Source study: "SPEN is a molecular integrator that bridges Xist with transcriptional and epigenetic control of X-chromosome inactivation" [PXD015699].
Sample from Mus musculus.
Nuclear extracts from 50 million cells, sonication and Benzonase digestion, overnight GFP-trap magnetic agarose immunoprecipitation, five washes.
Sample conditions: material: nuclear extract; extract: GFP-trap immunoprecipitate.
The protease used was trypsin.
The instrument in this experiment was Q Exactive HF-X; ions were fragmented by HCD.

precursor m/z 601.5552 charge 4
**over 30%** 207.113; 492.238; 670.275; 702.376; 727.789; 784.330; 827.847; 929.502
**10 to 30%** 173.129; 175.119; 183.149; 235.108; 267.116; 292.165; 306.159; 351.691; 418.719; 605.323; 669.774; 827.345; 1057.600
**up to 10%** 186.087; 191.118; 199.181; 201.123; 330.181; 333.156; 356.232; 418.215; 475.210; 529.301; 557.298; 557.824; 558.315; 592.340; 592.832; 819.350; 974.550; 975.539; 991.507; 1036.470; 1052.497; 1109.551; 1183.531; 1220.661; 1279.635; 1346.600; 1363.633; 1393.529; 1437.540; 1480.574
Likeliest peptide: MYKEEGLNAFYKGVAPLWMR (very likely)
Molecular formula: C112H167N27O28S2
Calculated mass: 2402.1915 Da
Taxon: Mus musculus
Neutral mass: 2402.192 Da
Annotated peaks:
y3 492.238
y5 702.376
y8 929.502
y1 175.119
y4 605.323
y5²⁺ 351.691
a2 267.116
y2 306.159
y9 1057.600
y9²⁺ 529.301
internal-NAF 333.156
y10 1220.661
y3-NH3 475.210
b9 1036.470
b11 1346.600